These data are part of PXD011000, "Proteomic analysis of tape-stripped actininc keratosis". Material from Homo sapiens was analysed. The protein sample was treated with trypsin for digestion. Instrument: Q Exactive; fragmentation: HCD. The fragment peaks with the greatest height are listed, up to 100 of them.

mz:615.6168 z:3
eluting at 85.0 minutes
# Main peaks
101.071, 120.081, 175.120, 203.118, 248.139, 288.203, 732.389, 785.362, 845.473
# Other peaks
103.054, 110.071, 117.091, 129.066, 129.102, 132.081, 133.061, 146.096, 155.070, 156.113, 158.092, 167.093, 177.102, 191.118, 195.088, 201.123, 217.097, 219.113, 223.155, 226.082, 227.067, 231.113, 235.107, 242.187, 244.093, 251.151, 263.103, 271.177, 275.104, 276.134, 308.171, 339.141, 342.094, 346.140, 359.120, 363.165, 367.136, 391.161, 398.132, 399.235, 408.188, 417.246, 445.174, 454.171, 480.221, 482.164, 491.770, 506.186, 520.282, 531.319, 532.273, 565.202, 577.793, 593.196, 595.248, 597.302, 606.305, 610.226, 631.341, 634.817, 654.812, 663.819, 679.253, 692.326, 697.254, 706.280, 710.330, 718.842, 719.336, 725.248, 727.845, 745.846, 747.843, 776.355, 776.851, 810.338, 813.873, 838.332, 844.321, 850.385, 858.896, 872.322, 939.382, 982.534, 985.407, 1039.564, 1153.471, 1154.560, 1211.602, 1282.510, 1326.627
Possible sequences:
1) [Carbamidomethyl]-AFDQDGDGHITVDELR | 0.85
Calculated monoisotopic mass: 1843.8337 Da | Precursor mass error: -2.8 ppm | Cleavages seen: 15 of 15 | From protein: Calmodulin-like protein 5 (CALML5, Q9NZT1) | Residues: 89-104 | Species: Homo sapiens | Precursor neutral mass: 1843.829 Da | Residues the ladder does not order: none
Ions assigned:
mz,ion
101.071,a1
110.071,immonium H
120.081,immonium F
129.066,b1
158.092,y1-NH3
167.093,int(GH-CO)
175.120,y1
195.088,int(GH)
201.123,int(TV)
223.155,int(HI-CO)
235.107,int(FD-CO)
244.093,int(DQ)
248.139,a2
251.151,int(HI)
263.103,int(FD)
271.177,y2-NH3
276.134,b2
288.203,y2
308.171,int(GHI)
359.120,int(DQD)
363.165,a3
367.136,int(GDGH)
391.161,b3
399.235,y3-H2O
417.246,y3
491.770,y8²⁺
506.186,int(FDQD)
520.282,y9²⁺
532.273,y4
577.793,y10²⁺
597.302,y11-H2O²⁺
606.305,y11²⁺
631.341,y5
654.812,y12-H2O²⁺
663.819,y12²⁺
718.842,y13-H2O²⁺
719.336,y13-NH3²⁺
727.845,y13²⁺
732.389,y6
776.355,y14-H2O²⁺
776.851,y14-NH3²⁺
785.362,y14²⁺
845.473,y7
850.385,y15-NH3²⁺
858.896,y15²⁺
982.534,y8
1211.602,y11
1326.627,y12